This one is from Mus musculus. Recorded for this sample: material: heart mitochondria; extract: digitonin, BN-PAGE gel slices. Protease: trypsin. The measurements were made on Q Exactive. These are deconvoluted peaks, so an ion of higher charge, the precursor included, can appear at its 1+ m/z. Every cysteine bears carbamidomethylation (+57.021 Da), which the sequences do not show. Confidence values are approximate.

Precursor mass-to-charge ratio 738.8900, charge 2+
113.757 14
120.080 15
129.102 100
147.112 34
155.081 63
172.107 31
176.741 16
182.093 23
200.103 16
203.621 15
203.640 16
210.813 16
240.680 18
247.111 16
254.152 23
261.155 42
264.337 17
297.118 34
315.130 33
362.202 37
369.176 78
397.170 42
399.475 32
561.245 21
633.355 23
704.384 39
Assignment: QADVM[Oxidation]IVAGTLTNK
ID confidence: 99%
Molecular formula: C62H109N17O22S
Precursor mass error: +0.0 ppm
Cleavages seen: 8 of 13
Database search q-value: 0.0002
Observed mass: 1475.765 Da
Residues the ladder does not order: Q1-A2, V4-M5, I6-V7, G9-L11
Peak assignments: 147.11 [y_1 +K], 261.16 [y_2 +N], 362.20 [y_3 +T], 633.36 [y_6 +GTL], 704.38 [y_7 +A], 200.10 [b_2 +QA], 315.13 [b_3 +D], 561.25 [b_5 +VM[Oxidation]], 129.10 [y_1-H2O], 182.09 [b_2-H2O], 297.12 [b_3-H2O], 397.17 [b_4-NH3], 172.11 [a_2], 247.11 [internal VM[Oxidation]]